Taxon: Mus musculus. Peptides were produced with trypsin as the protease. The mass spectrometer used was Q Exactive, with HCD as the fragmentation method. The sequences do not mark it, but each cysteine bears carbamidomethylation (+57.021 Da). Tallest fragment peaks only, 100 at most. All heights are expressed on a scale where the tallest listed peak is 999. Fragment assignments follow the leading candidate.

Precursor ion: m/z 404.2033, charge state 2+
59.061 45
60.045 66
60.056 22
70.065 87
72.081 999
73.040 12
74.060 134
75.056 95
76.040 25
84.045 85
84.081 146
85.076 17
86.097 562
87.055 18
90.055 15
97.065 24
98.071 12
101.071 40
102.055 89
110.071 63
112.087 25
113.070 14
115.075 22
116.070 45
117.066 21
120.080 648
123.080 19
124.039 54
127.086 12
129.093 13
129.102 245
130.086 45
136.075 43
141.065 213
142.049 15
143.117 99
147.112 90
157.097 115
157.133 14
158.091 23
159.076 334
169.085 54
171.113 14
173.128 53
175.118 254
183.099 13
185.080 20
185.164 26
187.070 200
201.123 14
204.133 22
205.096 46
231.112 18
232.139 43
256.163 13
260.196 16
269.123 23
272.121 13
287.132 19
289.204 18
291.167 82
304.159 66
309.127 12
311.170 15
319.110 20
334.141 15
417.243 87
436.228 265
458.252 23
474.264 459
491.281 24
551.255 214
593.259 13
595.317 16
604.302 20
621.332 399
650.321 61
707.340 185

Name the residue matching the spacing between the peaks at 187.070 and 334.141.
Observed difference: 147.071. Matching residue: phenylalanine (F). Residue mass: 147.068.

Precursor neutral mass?
806.392 Da, which is the difference m/z − 1.00728 multiplied by 2.

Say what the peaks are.
175.118 (y1) | 304.159 (y2) | 417.243 (y3) | 474.264 (y4) | 621.332 (y5) | 311.170 (y5++) | 187.070 (b2) | 334.141 (b3) | 158.091 (y1-NH3) | 287.132 (y2-NH3) | 604.302 (y5-NH3) | 159.076 (a2) | 143.117 (internal GL-CO) | 171.113 (internal GL) | 205.096 (internal FG) | 84.045 (imm. E-H2O) | 86.097 (imm. L/I) | 102.055 (imm. E) | 112.087 (imm. R-NH3) | 120.080 (imm. F)

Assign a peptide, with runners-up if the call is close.
GEFGLER (secure)